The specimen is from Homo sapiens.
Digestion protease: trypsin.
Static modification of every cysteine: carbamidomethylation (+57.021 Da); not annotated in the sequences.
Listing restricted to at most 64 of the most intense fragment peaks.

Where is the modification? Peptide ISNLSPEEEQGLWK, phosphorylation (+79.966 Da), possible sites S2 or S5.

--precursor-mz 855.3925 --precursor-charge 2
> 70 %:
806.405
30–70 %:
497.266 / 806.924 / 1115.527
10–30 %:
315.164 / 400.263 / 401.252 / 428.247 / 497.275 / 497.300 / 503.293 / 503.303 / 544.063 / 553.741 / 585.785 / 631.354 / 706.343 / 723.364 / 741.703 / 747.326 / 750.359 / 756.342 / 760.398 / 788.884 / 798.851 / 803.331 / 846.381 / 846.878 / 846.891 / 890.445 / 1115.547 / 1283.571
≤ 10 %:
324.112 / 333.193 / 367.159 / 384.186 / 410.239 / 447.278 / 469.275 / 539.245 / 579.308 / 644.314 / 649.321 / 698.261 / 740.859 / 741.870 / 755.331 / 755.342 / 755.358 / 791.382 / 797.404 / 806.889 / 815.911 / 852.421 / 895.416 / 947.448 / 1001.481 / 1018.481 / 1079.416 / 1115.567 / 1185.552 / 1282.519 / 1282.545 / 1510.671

The site is S5, and the peptide is written ISNLS(+79.97)PEEEQGLWK. Take b3 at 315.164, b4 at 428.247 and y10 at 1282.545: this evidence fits S5 and not S2.

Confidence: confident
Fragment ions: 315.164 b3 | 333.193 y2 | 410.239 b4-H2O | 428.247 b4 | 497.275 b5-H3PO4 | 503.293 y4 | 631.354 y5 | 649.321 y11-H3PO4++ | 706.343 y12-H3PO4++ | 723.364 b7-H3PO4 | 755.331 y12++ | 760.398 y6 | 798.851 y13++ | 803.331 b7-H2O | 806.405 precursor-H3PO4++ | 846.381 precursor-H2O++ | 846.878 precursor-NH3++ | 852.421 b8-H3PO4 | 1018.481 y8 | 1079.416 b9 | 1115.527 y9 | 1282.545 y10